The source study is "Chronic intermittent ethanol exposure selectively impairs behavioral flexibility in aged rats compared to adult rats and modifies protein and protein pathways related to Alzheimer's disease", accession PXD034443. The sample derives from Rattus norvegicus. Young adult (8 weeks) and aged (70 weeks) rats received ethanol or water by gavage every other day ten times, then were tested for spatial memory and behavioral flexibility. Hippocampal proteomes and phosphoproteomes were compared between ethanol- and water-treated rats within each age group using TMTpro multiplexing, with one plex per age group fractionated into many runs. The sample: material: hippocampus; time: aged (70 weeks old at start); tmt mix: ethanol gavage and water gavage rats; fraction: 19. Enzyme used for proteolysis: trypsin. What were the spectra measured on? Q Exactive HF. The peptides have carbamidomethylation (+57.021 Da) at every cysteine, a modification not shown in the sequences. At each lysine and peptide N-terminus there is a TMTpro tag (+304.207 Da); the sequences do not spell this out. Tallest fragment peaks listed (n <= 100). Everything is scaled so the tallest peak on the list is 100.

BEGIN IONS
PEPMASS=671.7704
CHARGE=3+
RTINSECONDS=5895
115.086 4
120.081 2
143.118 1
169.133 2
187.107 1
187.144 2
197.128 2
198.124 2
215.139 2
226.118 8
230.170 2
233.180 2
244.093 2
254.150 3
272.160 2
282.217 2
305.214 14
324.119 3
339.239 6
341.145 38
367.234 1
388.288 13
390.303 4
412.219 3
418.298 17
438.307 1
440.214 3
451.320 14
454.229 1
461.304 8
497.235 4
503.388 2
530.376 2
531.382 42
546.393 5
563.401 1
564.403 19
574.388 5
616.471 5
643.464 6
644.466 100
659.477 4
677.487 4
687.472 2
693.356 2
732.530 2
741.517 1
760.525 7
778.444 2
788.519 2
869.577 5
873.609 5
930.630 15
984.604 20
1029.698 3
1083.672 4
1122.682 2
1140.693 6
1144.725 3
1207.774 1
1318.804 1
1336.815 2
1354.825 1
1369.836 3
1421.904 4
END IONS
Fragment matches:
451.320,y(1)
564.403,y(2)
677.487,y(3)
760.525,y(4)
873.609,y(5)
930.630,y(6)
1029.698,y(7)
1144.725,y(8)
1369.836,y(10)
418.298,b(1)
531.382,b(2)
644.466,b(3)
741.517,b(4)
869.577,b(5)
984.604,b(6)
1083.672,b(7)
1140.693,b(8)
1336.815,b(10)
546.393,y(2)-H2O
659.477,y(3)-H2O
1122.682,b(8)-H2O
1318.804,b(10)-H2O
390.303,a(1)
503.388,a(2)
616.471,a(3)
169.133,int(LT[Dehydrated]-CO)
197.128,int(LT[Dehydrated])
198.124,int(PQ-CO)
226.118,int(PQ)
244.093,int(QD)
254.150,int(GLT[Dehydrated])
341.145,int(PQD)
367.234,int(GLT[Dehydrated]I)
440.214,int(PQDV)
454.229,int(IPQD)
497.235,int(PQDVG)
305.214,tag ion
What it could be:
1. IIIPQDVGLT[Dehydrated]ILK (0.90)
Molecular formula: C83[13C]14H167N17[15N]4O23
Calculated mass: 2012.2895 Da
Error: -0.1 ppm
Source protein: Heat shock 70 kDa protein 12A (Hspa12a, A0A8I6A691)
Taxon: Rattus norvegicus
Precursor neutral mass: 2012.289 Da
Residues the ladder does not order: none